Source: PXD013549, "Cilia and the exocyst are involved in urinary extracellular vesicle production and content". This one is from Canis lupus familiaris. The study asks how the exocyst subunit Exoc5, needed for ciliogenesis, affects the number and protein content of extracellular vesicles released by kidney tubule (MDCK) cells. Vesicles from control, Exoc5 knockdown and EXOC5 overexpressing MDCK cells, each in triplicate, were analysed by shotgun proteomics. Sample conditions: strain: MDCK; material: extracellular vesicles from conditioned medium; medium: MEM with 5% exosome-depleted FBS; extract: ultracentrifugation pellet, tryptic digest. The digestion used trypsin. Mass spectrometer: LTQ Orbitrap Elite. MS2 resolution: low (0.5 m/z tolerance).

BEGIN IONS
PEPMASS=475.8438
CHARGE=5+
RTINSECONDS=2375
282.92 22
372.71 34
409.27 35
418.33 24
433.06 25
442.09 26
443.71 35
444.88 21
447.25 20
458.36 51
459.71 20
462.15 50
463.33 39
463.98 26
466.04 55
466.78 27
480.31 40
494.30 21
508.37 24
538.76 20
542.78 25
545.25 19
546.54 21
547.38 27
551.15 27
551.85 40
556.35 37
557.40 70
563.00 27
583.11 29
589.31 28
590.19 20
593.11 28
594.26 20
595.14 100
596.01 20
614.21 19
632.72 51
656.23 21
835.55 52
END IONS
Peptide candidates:
* RDHALLEEQSKQQSNEH(+57.02)LR (20%)
* RDHALLEEQSK(+57.02)QQSNEHLR (15%)
* RDHALLEEQSKQQSNE(+57.02)HLR (5%)
* other (60%)
Neutral mass: 2374.183 Da
Fragment ions for the first candidate: y_13+++ 557.40 | y_14+++ 595.14 | b_3 409.27 | b_4 480.31 | b_7++ 418.33 | b_7 or y_13++ 835.55